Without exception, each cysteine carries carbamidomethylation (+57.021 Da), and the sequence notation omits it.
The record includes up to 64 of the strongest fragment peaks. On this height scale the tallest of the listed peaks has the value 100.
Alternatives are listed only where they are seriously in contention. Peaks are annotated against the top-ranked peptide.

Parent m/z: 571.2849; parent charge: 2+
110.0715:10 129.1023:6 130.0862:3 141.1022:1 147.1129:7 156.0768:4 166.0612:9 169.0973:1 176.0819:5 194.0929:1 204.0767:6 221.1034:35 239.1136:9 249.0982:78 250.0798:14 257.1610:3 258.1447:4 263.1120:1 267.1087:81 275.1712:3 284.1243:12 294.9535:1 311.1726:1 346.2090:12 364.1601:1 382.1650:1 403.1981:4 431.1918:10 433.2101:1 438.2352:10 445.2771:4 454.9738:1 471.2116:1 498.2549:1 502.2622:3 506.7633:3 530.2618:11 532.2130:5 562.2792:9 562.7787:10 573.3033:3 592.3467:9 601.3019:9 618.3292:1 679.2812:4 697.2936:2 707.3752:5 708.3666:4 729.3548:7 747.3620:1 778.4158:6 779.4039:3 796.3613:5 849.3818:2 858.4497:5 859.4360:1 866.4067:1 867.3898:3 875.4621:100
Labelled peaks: 110.0715 is imm(H), 129.1023 is y1-H2O, 130.0862 is y1-NH3, 141.1022 is internal-PA-CO, 147.1129 is y1, 169.0973 is internal-PA, 239.1136 is a2, 249.0982 is b2-H2O, 257.1610 is y2-H2O, 258.1447 is y2-NH3, 267.1087 is b2, 275.1712 is y2, 284.1243 is internal-PAD, 346.2090 is y3, 364.1601 is b3, 431.1918 is internal-PADF, 433.2101 is internal-ADFV, 438.2352 is y8++, 445.2771 is y4, 498.2549 is y9-NH3++, 506.7633 is y9++, 530.2618 is internal-PADFV, 532.2130 is b5-H2O, 562.2792 is precursor-H2O++, 562.7787 is precursor-H2O++ M+1, 592.3467 is y5, 601.3019 is internal-PADFVA, 679.2812 is b6-H2O, 697.2936 is b6, 707.3752 is y6, 778.4158 is y7, 796.3613 is b7, 849.3818 is b8-H2O, 875.4621 is y8
Rank 1: EHPADFVAQK [very strong, 99%]
Molecular formula: C51H76N14O16
Explained intensity: 79%
Cleavages seen: 9 of 9
Protein: Zinc finger protein 576 (ZNF576, Q9H609)
Protein positions: 56-65
Organism: Homo sapiens
Residues the ladder does not order: none

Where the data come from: The sample was taken from Homo sapiens. Protein digestion was performed with trypsin. Fragmentation: HCD.